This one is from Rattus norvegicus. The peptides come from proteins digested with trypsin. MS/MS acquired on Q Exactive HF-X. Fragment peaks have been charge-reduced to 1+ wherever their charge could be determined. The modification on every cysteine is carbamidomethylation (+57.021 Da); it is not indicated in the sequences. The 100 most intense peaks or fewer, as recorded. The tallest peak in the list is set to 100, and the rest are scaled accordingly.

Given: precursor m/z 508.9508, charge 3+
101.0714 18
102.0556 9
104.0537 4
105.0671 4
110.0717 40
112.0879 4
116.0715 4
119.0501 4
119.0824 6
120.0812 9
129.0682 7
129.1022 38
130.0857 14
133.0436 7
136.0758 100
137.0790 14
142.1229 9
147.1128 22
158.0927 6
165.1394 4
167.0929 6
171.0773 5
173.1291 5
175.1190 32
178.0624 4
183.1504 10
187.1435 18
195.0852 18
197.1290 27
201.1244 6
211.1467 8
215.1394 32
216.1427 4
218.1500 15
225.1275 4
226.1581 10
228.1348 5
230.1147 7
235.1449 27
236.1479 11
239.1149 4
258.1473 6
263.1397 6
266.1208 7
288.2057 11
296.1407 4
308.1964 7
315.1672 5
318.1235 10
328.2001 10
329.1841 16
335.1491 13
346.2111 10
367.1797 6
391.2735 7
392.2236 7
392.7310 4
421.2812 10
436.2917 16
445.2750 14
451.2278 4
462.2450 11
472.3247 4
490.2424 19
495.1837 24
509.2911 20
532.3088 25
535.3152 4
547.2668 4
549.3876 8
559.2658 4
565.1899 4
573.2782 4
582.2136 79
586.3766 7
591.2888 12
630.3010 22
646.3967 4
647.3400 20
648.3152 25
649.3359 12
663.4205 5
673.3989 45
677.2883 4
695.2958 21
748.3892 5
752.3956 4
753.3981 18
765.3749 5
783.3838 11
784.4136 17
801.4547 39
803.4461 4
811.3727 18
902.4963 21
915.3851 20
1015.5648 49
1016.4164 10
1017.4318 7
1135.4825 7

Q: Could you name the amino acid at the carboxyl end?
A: Lysine, symbol K.

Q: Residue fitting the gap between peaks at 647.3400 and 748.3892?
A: Delta = 101.0492; match: threonine (T) (residue mass 101.0477).

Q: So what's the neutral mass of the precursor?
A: By the relation M = (m/z − 1.00728) × 3, M is 1523.831 Da.

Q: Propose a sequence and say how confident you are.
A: KPPLLNNTDSVQAK (0.99)

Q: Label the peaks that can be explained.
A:
m/z 147.1128: y1
m/z 218.1500: y2
m/z 346.2111: y3
m/z 445.2750: y4
m/z 532.3088: y5
m/z 647.3400: y6
m/z 748.3892: y7
m/z 226.1581: b2
m/z 436.2917: b4
m/z 663.4205: b6
m/z 129.1022: y1-H2O
m/z 130.0857: y1-NH3
m/z 201.1244: y2-NH3
m/z 328.2001: y3-H2O
m/z 329.1841: y3-NH3
m/z 258.1473: y5-NH3++
m/z 630.3010: y6-NH3
m/z 315.1672: y6-H2O++
m/z 105.0671: b2-NH3++
m/z 646.3967: b6-NH3
m/z 101.0714: Imm-Q

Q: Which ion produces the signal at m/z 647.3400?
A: The ion observed at m/z 647.3400 is y6. It represents the last 6 residues (DSVQAK), charge 1+.

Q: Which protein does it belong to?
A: Poly [ADP-ribose] polymerase 1 (Parp1, P27008), residues 748 to 761.

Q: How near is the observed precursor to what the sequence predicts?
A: m/z calculated: 508.9509. Resulting error: -0.1 ppm.